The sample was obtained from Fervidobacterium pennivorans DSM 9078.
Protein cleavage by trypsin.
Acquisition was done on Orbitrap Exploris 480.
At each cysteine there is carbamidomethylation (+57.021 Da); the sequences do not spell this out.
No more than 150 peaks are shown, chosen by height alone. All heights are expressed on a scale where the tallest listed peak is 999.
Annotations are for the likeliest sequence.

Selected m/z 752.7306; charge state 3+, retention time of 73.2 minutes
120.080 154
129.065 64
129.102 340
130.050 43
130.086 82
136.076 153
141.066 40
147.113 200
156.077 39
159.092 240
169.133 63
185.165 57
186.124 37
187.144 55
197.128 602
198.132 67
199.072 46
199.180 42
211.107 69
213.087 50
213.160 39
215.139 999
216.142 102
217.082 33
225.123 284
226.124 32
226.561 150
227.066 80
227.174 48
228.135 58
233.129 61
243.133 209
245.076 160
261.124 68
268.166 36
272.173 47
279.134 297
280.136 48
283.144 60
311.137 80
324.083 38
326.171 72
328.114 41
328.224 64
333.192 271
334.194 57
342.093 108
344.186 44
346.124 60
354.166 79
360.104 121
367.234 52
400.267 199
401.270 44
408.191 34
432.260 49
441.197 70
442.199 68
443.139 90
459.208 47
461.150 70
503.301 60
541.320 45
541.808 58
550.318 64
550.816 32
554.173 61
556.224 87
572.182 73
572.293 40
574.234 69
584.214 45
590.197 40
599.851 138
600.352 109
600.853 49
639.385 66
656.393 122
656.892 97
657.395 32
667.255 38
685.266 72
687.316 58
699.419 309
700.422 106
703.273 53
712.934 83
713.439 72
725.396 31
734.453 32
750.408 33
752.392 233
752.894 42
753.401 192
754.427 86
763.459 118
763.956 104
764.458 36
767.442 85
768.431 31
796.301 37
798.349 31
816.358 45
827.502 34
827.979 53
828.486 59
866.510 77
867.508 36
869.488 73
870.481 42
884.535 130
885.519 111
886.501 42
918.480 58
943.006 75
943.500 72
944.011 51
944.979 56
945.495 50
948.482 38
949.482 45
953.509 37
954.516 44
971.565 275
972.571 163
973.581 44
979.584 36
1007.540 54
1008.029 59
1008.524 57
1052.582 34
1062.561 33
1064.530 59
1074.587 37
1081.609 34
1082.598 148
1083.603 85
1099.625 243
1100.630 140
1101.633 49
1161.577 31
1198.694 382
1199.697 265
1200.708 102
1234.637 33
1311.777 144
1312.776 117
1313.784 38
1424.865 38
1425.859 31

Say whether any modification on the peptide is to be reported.
Nope.

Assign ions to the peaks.
147.113 -> y1 | 333.192 -> y2 | 432.260 -> y3 | 503.301 -> y4 | 699.419 -> y6 | 884.535 -> y8 | 971.565 -> y9 | 1099.625 -> y10 | 550.318 -> y10++ | 1198.694 -> y11 | 599.851 -> y11++ | 1311.777 -> y12 | 656.393 -> y12++ | 1424.865 -> y13 | 712.934 -> y13++ | 763.459 -> y14++ | 827.979 -> y15++ | 943.006 -> y17++ | 243.133 -> b2 | 129.102 -> y1-H2O | 130.086 -> y1-NH3 | 1081.609 -> y10-H2O | 1082.598 -> y10-NH3 | 541.808 -> y10-NH3++ | 225.123 -> b2-H2O | 354.166 -> b3-H2O | 584.214 -> b5-H2O | 215.139 -> a2 | 169.133 -> int(PV-CO) | 185.165 -> int(IV-CO) | 186.124 -> int(GK) | 197.128 -> int(PV) | 199.180 -> int(LI-CO) | 213.160 -> int(IV) | 217.082 -> int(ED-CO) | 227.066 -> int(ED-H2O) | 227.174 -> int(LI) | 228.135 -> int(VQ) | 245.076 -> int(ED) | 268.166 -> int(PVA) | 328.114 -> int(DET-H2O) | 328.224 -> int(TLI) | 342.093 -> int(EDD-H2O) | 346.124 -> int(DET) | 360.104 -> int(EDD) | 367.234 -> int(PVAV) | 459.208 -> int(DETL) | 461.150 -> int(DDET) | 159.092 -> immonium W | 198.132 -> int(PV) iso1 | 216.142 -> a2 iso1 | 226.124 -> b2-H2O iso1 | 334.194 -> y2 iso1 | 550.816 -> y10++ iso1 | 600.352 -> y11++ iso1 | 600.853 -> y11++ iso2 | 656.892 -> y12++ iso1 | 657.395 -> y12++ iso2 | 700.422 -> y6 iso1 | 713.439 -> y13++ iso1 | 763.956 -> y14++ iso1 | 764.458 -> y14++ iso2 | 828.486 -> y15++ iso1 | 943.500 -> y17++ iso1 | 972.571 -> y9 iso1 | 973.581 -> y9 iso2 | 1083.603 -> y10-NH3 iso1 | 1100.630 -> y10 iso1 | 1101.633 -> y10 iso2 | 1199.697 -> y11 iso1 | 1200.708 -> y11 iso2 | 1312.776 -> y12 iso1 | 1313.784 -> y12 iso2 | 1425.859 -> y13 iso1

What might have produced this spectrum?
ELEDDETLIVQSGKPVAVWK
Confidence: 0.99

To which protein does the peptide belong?
Urocanate hydratase (hutU, H9UEG2), residues 67 to 86.

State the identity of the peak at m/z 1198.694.
The peak at m/z 1198.694 belongs to y11, i.e. the last 11 residues (VQSGKPVAVWK), charge 1+.

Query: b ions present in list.
b2.

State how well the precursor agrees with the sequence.
m/z (calc) = 752.7301; error = +0.6 ppm.